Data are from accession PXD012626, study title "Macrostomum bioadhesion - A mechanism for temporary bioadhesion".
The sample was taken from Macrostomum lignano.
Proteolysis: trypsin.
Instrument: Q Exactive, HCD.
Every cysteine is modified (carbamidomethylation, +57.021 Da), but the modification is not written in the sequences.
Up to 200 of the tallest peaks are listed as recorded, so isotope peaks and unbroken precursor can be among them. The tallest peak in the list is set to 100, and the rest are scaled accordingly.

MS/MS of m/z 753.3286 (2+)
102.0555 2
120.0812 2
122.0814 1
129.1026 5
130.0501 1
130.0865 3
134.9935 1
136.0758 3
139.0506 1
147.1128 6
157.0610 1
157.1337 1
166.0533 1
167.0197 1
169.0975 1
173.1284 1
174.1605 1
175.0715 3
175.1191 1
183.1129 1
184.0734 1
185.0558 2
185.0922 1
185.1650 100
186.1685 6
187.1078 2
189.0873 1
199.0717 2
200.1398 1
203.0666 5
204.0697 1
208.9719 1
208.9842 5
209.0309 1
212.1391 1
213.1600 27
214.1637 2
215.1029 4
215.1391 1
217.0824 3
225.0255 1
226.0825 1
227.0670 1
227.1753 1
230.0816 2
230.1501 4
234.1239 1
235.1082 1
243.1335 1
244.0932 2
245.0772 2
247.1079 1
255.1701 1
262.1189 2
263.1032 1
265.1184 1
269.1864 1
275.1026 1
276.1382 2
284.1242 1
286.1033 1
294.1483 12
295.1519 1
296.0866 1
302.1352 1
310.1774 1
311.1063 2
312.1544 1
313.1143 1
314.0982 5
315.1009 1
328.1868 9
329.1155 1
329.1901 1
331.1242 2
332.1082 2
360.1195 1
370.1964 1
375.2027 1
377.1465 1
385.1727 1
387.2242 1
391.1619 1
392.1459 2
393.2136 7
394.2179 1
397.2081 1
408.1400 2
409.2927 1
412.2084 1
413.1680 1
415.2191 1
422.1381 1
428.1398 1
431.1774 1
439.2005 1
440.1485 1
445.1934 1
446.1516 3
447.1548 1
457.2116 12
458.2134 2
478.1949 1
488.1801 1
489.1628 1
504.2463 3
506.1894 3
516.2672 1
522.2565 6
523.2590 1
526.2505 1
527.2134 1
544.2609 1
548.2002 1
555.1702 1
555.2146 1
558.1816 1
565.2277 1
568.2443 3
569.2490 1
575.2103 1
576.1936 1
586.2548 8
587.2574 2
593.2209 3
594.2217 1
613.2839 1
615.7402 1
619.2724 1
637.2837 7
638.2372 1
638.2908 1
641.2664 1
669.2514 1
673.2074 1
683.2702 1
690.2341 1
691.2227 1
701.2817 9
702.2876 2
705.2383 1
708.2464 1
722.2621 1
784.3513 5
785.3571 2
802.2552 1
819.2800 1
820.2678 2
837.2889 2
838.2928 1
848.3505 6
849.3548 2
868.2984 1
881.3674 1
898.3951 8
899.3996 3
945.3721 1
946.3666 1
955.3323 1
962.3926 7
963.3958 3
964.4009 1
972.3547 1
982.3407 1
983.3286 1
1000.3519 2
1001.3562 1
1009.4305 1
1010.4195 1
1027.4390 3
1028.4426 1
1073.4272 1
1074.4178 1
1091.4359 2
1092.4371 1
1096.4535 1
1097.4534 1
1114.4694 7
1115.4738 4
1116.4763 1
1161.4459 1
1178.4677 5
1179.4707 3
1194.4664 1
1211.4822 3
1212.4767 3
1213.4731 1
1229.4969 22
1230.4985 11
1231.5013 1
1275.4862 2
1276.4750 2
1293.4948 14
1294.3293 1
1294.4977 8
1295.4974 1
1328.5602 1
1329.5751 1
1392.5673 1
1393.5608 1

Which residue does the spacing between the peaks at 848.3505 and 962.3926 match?
A gap of 114.0421 fits asparagine (N), residue mass 114.0429.

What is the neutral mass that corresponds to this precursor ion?
It comes to 1504.643 Da, via (m/z − 1.00728) × 2.

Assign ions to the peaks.
a2+: 185.1650
b2+: 213.1600
y10-CH4SO+: 1229.4969
y10+: 1293.4948
y2+: 294.1483
y3+: 457.2116
y10-CH4SO+ iso1: 1230.4985
b3+: 328.1868
y5+: 701.2817
y10+ iso1: 1294.4977
y7-CH4SO+: 898.3951
y4+: 586.2548
y7+: 962.3926
y9-CH4SO+: 1114.4694
y3-CH4SO+: 393.2136
y5-CH4SO+: 637.2837
a2+ iso1: 186.1685
y1+: 147.1128
y6+: 848.3505
y4-CH4SO+: 522.2565
y1-H2O+: 129.1026
y6-CH4SO+: 784.3513
internal-DSE-H2O: 314.0982
y9+: 1178.4677
internal-DS: 203.0666
y2-CH4SO+: 230.1501
internal-VD: 215.1029
y9-CH4SO+ iso1: 1115.4738
imm. Y: 136.0758
y7+ iso1: 963.3958
y8-CH4SO+: 1027.4390
y1-NH3+: 130.0865
y9+ iso1: 1179.4707
y7-CH4SO+ iso1: 899.3996
internal-DS-CO: 175.0715
y4-H2O+: 568.2443
internal-ENFD: 506.1894
internal-DSEN: 446.1516
internal-SE: 217.0824
y8+: 1091.4359
b2+ iso1: 214.1637
imm. E: 102.0555
internal-DSE: 332.1082
internal-DE: 245.0772
internal-EN: 244.0932
y2-H2O+: 276.1382
y10-NH3+: 1276.4750
internal-SE-H2O: 199.0717
y10-H2O+: 1275.4862
imm. F: 120.0812
y5+ iso1: 702.2876
internal-YM(ox): 311.1063
internal-DEY: 408.1400
y3+ iso1: 458.2134
internal-NF: 262.1189
y4+ iso1: 587.2574
y6-CH4SO+ iso1: 785.3571
internal-DS-H2O: 185.0558
internal-FDE: 392.1459
internal-VD-CO: 187.1078
internal-SEN: 331.1242
y6+ iso1: 849.3548
internal-NFD: 377.1465
b4+: 415.2191
y10-CH4SO+ iso2: 1231.5013
internal-VDS: 302.1352
internal-SENF: 478.1949
y11-CH4SO+: 1328.5602
y8-CH4SO+ iso1: 1028.4426
b3+ iso1: 329.1901
y7-NH3+: 945.3721
internal-NF-CO: 234.1239
y5-CH4SO+ iso1: 638.2908
y11+: 1392.5673
y3-CH4SO+ iso1: 394.2179
b4-H2O+: 397.2081
y10+ iso2: 1295.4974
internal-FD: 263.1032
y2+ iso1: 295.1519
y11-CH4SO+ iso1: 1329.5751
y8+ iso1: 1092.4371
internal-SE-CO: 189.0873
internal-EN-H2O: 226.0825
internal-VDS-H2O: 284.1242
y4-CH4SO+ iso1: 523.2590
b5-H2O+: 526.2505
y8-NH3+: 1074.4178
internal-EYM(ox)-H2O: 422.1381
y8-H2O+: 1073.4272
y5-H2O+: 683.2702
internal-VDSE: 431.1774
y11+ iso1: 1393.5608
internal-SEN-H2O: 313.1143
b5+: 544.2609
a4+: 387.2242
internal-EYM(ox): 440.1485
y4-H2O+ iso1: 569.2490
y9-NH3+: 1161.4459
a5+: 516.2672
b3-H2O+: 310.1774
internal-DSE-H2O iso1: 315.1009
y9-CH4SO+ iso2: 1116.4763
y3-H2O+: 439.2005
internal-DS iso1: 204.0697
internal-DE-H2O: 227.0670
y7+ iso2: 964.4009
internal-DSEN iso1: 447.1548
internal-FD-CO: 235.1082
internal-ENF: 391.1619

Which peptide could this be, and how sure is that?
LVDSENFDEYM(ox)K
Est. probability: 99%

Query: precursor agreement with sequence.
The m/z should be 753.3269 in theory, so the error is +2.3 ppm.